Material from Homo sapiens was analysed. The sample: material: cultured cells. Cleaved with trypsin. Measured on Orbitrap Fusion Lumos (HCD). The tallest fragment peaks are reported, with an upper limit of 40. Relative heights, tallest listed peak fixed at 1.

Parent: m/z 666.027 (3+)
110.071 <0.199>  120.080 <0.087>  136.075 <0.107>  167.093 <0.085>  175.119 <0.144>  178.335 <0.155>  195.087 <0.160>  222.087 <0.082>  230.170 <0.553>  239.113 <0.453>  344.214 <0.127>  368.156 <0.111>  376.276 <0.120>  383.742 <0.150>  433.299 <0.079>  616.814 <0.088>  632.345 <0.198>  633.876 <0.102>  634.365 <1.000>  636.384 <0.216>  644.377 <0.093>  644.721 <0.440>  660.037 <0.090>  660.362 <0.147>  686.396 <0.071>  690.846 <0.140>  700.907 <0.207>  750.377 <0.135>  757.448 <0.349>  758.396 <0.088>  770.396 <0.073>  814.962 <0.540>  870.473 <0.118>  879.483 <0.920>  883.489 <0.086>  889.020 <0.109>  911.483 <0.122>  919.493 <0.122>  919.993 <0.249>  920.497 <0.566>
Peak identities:
879.48,y13^2
230.17,intact tag
814.96,y12^2
239.11,b2
757.45,y11^2
636.38,y9^2
700.91,y10^2
110.07,imm. H
632.35,y14^3
376.28,y1
870.47,y13-H2O^2
368.16,b3
433.30,y2
Candidate: THEDIEAQIREIQGK[+229.1629]
Posterior probability: 99%
Other contenders: none found
Elemental formula: C82[13C]4H143N24[15N]O29; Matched intensity: 46%; Bonds covered: 8 of 14; Protein match: Splicing factor 3B subunit 1 (SF3B1, O75533); Stretches of unproven order: A7-Q13